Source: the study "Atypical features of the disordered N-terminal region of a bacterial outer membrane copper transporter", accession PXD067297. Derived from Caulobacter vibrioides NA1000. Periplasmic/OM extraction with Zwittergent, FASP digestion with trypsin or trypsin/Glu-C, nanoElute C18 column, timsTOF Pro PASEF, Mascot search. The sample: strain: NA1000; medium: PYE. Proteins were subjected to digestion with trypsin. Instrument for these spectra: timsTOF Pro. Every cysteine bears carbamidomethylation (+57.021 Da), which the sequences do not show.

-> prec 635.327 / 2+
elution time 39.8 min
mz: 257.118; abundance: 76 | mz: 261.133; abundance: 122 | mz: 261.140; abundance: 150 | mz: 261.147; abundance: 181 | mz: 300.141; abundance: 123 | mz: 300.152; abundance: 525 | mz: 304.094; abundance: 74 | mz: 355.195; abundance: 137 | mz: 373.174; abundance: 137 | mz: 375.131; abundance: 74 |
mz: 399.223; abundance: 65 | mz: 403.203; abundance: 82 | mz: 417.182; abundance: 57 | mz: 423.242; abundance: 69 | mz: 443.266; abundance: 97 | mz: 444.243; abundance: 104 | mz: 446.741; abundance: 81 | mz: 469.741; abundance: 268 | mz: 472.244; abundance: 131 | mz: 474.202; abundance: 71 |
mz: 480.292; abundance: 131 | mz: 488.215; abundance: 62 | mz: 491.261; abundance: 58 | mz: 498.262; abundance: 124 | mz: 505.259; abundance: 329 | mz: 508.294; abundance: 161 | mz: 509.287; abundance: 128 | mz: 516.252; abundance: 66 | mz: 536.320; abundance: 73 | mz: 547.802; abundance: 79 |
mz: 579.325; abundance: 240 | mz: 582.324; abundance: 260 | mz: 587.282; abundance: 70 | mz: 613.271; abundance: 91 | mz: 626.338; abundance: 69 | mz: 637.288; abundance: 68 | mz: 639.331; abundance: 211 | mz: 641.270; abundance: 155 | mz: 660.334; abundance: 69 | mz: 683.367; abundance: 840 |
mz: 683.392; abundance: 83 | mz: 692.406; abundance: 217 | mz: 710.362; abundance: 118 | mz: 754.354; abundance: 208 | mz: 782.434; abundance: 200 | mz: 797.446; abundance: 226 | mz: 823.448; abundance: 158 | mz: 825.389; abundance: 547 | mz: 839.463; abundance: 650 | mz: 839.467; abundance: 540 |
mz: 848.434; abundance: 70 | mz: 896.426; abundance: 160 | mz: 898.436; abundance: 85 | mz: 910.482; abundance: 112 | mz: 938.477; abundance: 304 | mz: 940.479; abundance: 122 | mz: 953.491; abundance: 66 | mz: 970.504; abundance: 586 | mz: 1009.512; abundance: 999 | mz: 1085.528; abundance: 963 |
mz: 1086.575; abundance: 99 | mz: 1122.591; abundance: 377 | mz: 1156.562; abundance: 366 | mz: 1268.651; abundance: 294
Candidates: {"LADMGVTHLALE": "99%"}
Matched intensity: 58%
Taxon: Caulobacter vibrioides
Precursor neutral mass: 1268.639 Da
Termini: one end was not made by the enzyme
Ions assigned: 1009.512 [b10]; 1085.528 [y10]; 683.367 [y6]; 839.463 [y8]; 970.504 [y9]; 825.389 [b8]; 300.152 [b3]; 1122.591 [b11]; 1156.562 [y11]; 505.259 [b10^2+]; 938.477 [b9]; 469.741 [b9^2+]; 582.324 [y5]; 782.434 [y7]; 261.147 [y2]; 910.482 [a9]; 375.131 [int ADMG]; 304.094 [int DMG]; 587.282 [b6]; 488.215 [b5]